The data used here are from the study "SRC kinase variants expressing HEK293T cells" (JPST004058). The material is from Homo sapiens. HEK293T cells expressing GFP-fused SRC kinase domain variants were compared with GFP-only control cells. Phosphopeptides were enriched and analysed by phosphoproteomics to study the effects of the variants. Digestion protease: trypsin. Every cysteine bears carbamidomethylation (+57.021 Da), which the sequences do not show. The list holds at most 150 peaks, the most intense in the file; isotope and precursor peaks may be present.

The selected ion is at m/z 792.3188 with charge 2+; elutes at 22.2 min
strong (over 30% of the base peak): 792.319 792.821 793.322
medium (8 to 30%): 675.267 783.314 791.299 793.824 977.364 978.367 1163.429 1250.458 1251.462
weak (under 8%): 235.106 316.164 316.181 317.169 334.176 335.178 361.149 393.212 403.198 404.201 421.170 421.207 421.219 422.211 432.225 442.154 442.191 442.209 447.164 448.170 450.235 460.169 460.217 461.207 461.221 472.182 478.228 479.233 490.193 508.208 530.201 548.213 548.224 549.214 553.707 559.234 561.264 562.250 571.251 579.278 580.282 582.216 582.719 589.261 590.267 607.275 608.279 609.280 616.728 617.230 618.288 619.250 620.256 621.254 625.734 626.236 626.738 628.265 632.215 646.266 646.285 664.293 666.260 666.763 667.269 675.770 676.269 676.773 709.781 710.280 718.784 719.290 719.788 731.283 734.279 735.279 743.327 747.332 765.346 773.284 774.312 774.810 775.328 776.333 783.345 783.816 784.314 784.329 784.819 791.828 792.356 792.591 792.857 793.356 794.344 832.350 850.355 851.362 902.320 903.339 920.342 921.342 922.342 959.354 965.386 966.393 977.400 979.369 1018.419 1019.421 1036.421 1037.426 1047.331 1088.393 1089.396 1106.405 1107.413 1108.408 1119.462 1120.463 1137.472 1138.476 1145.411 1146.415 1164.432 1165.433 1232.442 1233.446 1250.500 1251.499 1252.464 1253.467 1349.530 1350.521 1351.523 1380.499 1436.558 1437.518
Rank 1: FSVSGEGEGDATY(ph)GK
Posterior probability: 99%
Other possibilities: none
Formula: C64H95N16O29P | Calculated mass: 1582.6188 Da | Precursor mass error: +2.6 ppm | Explained intensity: 91% | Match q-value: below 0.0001 | From protein: Green fluorescent protein (GFP, P42212) | Organism: Aequorea victoria | Measured neutral mass: 1582.623 Da
Explained peaks: 235.106 [b2]; 316.164 [b3-H2O]; 317.169 [b3-H2O iso1]; 334.176 [b3]; 335.178 [b3 iso1]; 393.212 [a4]; 403.198 [b4-H2O]; 404.201 [b4-H2O iso1]; 421.207 [b4]; 422.211 [b4 iso1]; 447.164 [y3]; 448.170 [y3 iso1]; 450.235 [a5]; 460.217 [b5-H2O]; 461.221 [b5-H2O iso1]; 478.228 [b5]; 479.233 [b5 iso1]; 530.201 [y4-H2O]; 548.213 [y4]; 549.214 [y4 iso1]; 553.707 [y10 2+]; 579.278 [a6]; 580.282 [a6 iso1]; 582.216 [y11 2+]; 582.719 [y11 2+ iso1]; 589.261 [b6-H2O]; 590.267 [b6-H2O iso1]; 607.275 [b6]; 608.279 [b6 iso1]; 609.280 [b6 iso2]; 616.728 [y12-H2O 2+]; 617.230 [y12-H2O 2+ iso1]; 619.250 [y5]; 620.256 [y5 iso1]; 621.254 [y5 iso2]; 625.734 [y12 2+]; 626.236 [y12 2+ iso1]; 626.738 [y12 2+ iso2]; 646.285 [b7-H2O]; 664.293 [b7]; 666.260 [y13-H2O 2+]; 666.763 [y13-H2O 2+ iso1]; 667.269 [y13-H2O 2+ iso2]; 675.267 [y13 2+]; 675.770 [y13 2+ iso1]; 676.269 [y13 2+ iso2]; 676.773 [y13 2+ iso3]; 709.781 [y14-H2O 2+]; 710.280 [y14-H2O 2+ iso1]; 718.784 [y14 2+]; 719.290 [y14 2+ iso1]; 719.788 [y14 2+ iso2]; 734.279 [y6]; 735.279 [y6 iso1]; 743.327 [prec-H3PO4 2+]; 773.284 [y7-H2O]; 775.328 [b8-H2O]; 776.333 [b8-H2O iso1]; 783.314 [prec-H2O 2+]; 783.816 [prec-H2O 2+ iso1]; 784.314 [prec-H2O 2+ iso2]; 784.819 [prec-H2O 2+ iso3]; 792.319 [prec 2+]; 792.821 [prec 2+ iso1]; 793.322 [prec 2+ iso2]; 793.824 [prec 2+ iso3]; 832.350 [b9-H2O]; 850.355 [b9]; 851.362 [b9 iso1]; 902.320 [y8-H2O]; 920.342 [y8]; 921.342 [y8 iso1]; 922.342 [y8 iso2]; 959.354 [y9-H2O]; 965.386 [b10]; 966.393 [b10 iso1]; 977.364 [y9]; 978.367 [y9 iso1]; 979.369 [y9 iso2]; 1018.419 [b11-H2O]; 1019.421 [b11-H2O iso1]; 1036.421 [b11]; 1037.426 [b11 iso1]; 1088.393 [y10-H2O]; 1089.396 [y10-H2O iso1]; 1106.405 [y10]; 1107.413 [y10 iso1]; 1108.408 [y10 iso2]; 1119.462 [b12-H2O]; 1120.463 [b12-H2O iso1]; 1137.472 [b12]; 1138.476 [b12 iso1]; 1145.411 [y11-H2O]; 1146.415 [y11-H2O iso1]; 1163.429 [y11]; 1164.432 [y11 iso1]; 1165.433 [y11 iso2]; 1232.442 [y12-H2O]; 1233.446 [y12-H2O iso1]; 1250.458 [y12]; 1251.462 [y12 iso1]; 1252.464 [y12 iso2]; 1253.467 [y12 iso3]; 1349.530 [y13]; 1380.499 [b13]; 1436.558 [y14]; 1437.518 [b14]